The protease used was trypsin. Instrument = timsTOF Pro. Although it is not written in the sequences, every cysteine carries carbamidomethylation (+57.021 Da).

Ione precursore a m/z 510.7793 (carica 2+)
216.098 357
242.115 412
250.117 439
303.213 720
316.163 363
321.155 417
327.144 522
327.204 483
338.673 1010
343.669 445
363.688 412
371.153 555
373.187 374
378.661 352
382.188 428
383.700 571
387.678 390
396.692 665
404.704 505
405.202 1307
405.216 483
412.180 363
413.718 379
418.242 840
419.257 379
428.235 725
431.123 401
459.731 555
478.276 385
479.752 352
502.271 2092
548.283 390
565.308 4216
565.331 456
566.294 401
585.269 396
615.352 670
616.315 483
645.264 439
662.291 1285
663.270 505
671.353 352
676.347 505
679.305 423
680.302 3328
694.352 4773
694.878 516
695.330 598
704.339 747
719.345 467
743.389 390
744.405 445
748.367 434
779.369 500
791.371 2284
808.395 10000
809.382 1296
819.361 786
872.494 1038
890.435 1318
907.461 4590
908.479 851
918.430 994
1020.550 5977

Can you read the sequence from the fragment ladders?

For precursor m/z 510.7793 and charge 2+: neutral mass 1019.544 Da.

y-ion ladder, read starting at the C-terminus, from H2O plus a proton (19.018):
y2 303.213: +284.195 = perhaps K + R (order unknown)
y3 418.242: +115.029 = D
y4 565.308: +147.066 = F
y5 694.352: +129.044 = E
y6 808.395: +114.043 = N
y7 907.461: +99.066 = V
Subtracting the last y ion from MH+: 113.09 = L/I

Reading, N- to C-terminus: LVNEFD[284.195] (unresolved stretches are given as masses). Any L could be I.

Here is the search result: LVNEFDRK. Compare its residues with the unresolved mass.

Gap 284.195 -> RK (284.196)
Calculated mass 1019.540 Da; observed 1019.544 Da.

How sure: almost certain, 99%
Assigned peaks: y2 = 303.213 | y3 = 418.242 | y4 = 565.308 | y5 = 694.352 | y6 = 808.395 | y6^2 = 404.704 | y7 = 907.461 | b3 = 327.204 | y4-NH3 = 548.283 | y5-H2O = 676.347 | y5-H2O^2 = 338.673 | y6-NH3 = 791.371 | y7-NH3 = 890.435 | p-NH3^2 = 502.271 | p = 1020.550